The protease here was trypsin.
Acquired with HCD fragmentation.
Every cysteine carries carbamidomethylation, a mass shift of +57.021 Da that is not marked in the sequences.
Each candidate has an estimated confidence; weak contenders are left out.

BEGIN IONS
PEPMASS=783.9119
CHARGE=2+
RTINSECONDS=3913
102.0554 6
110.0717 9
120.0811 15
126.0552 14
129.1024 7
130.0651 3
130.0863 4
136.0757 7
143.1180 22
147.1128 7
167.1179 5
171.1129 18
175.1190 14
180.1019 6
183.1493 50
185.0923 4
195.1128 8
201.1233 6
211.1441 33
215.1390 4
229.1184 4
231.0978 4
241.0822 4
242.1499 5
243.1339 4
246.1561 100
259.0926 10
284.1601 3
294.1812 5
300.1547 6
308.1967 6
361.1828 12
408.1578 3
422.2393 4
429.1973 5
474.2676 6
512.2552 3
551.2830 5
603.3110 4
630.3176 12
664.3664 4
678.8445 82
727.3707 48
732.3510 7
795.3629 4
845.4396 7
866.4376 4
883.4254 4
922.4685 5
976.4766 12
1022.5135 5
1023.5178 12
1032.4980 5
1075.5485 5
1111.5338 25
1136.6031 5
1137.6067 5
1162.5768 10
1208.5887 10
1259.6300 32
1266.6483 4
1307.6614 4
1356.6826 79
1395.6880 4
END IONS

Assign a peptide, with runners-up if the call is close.
LPPPSVMIEEIN(+0.98)AR [0.99]

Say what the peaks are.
[(102.0554, "imm(E)"), (167.1179, "PP-CO internal"), (175.1190, "y1"), (183.1493, "a2"), (185.0923, "PS internal"), (195.1128, "PP internal"), (201.1233, "IN(+0.98)-CO internal"), (211.1441, "b2"), (215.1390, "IE-CO internal"), (229.1184, "IN(+0.98) internal"), (231.0978, "EE-CO internal"), (241.0822, "EE-H2O internal"), (243.1339, "IE internal"), (246.1561, "y2"), (259.0926, "EE internal"), (284.1601, "PSV internal"), (300.1547, "IN(+0.98)A internal"), (308.1967, "b3"), (361.1828, "y3"), (429.1973, "EIN(+0.98)A internal"), (474.2676, "y4"), (512.2552, "PPSVM internal"), (603.3110, "y5"), (630.3176, "y11 2+"), (678.8445, "y12 2+"), (727.3707, "y13 2+"), (732.3510, "y6"), (845.4396, "y7"), (976.4766, "y8"), (1075.5485, "y9"), (1162.5768, "y10"), (1259.6300, "y11"), (1356.6826, "y12")]

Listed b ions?
b2 and b3.